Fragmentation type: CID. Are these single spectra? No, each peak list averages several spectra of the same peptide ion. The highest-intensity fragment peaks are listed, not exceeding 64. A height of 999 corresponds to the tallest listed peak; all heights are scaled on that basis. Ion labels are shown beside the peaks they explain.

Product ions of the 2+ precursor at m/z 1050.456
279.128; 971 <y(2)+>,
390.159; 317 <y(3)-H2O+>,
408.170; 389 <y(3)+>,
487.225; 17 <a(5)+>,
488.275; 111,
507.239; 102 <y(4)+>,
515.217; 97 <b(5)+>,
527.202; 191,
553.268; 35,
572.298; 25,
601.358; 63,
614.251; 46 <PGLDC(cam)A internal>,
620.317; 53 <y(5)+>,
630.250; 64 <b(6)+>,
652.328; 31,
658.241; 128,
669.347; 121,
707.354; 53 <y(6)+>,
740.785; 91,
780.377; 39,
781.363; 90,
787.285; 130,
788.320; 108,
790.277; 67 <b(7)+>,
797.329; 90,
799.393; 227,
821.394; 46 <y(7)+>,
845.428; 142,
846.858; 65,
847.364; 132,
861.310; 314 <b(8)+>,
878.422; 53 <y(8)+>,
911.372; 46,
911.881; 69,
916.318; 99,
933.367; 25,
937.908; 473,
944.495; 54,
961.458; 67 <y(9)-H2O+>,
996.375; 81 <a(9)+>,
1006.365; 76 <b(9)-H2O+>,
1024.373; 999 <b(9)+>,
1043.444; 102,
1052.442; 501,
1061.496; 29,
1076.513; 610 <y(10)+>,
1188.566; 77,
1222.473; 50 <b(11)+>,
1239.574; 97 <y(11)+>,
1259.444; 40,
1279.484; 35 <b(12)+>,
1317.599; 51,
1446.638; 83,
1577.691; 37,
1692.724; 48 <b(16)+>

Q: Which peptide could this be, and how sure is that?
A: C(cam)SPGLDC(cam)AYPTGNSLVEPY, confident, 99%

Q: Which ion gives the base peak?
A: That peak, m/z 1024.373, is b(9)+: the first 9 residues (CSPGLDCAY), charge 1+.

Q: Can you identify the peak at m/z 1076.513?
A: Ion y(10)+ is the peak at m/z 1076.513: the last 10 residues (PTGNSLVEPY), charge 1+.

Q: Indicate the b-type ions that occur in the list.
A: b5, b6, b7, b8, b9, b11, b12 and b16.

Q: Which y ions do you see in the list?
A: y2, y3, y4, y5, y6, y7, y8, y10 and y11.